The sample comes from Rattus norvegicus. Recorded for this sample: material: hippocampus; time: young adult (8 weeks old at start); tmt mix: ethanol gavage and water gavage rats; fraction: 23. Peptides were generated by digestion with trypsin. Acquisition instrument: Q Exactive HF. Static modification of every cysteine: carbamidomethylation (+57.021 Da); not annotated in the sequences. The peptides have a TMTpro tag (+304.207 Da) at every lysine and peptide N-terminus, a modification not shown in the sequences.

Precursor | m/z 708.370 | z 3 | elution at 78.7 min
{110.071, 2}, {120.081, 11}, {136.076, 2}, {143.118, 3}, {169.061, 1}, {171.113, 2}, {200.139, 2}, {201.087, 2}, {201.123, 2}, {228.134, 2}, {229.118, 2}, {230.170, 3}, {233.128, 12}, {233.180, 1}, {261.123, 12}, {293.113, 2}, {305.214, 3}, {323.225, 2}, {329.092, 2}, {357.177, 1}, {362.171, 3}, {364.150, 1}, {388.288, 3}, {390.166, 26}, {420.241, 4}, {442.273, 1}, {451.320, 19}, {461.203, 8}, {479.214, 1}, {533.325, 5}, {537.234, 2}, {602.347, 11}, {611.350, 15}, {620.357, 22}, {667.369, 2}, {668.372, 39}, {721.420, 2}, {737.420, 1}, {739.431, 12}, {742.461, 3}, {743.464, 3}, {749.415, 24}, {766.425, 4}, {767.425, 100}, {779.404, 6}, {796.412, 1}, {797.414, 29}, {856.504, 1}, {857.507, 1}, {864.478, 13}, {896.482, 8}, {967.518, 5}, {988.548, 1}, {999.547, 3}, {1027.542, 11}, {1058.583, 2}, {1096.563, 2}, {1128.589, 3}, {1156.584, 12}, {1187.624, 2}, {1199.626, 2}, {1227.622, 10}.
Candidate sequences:
* DLSFPYEAVEGCK | 99%
Modifications: only the fixed ones
Chemical formula: C83[13C]14H149N17[15N]4O29S
Theoretical neutral mass: 2122.0902 Da
Matched intensity: 90%
Neutral mass: 2122.088 Da
Order taken from the database: none
Identified fragments:
767.425: b4
668.372: y3
797.414: y4
390.166: internal-PYE
749.415: b4-H2O
620.357: b3
451.320: y1
611.350: y2
864.478: b5
233.128: internal-PY-CO
1156.584: b7
739.431: a4
261.123: internal-PY
1027.542: b6
120.081: imm(F)
602.347: b3-H2O
1227.622: b8
461.203: internal-PYEA
896.482: y5
779.404: y4-H2O
533.325: b2
967.518: y6
420.241: b1
143.118: internal-AV-CO
305.214: tag ion
999.547: a6
1128.589: a7
1199.626: a8
136.076: imm(Y)
229.118: internal-VE
201.087: internal-EA
171.113: internal-AV
1096.563: y7
201.123: internal-LS
537.234: internal-FPYE
293.113: internal-YE
364.150: internal-YEA
357.177: internal-AVEG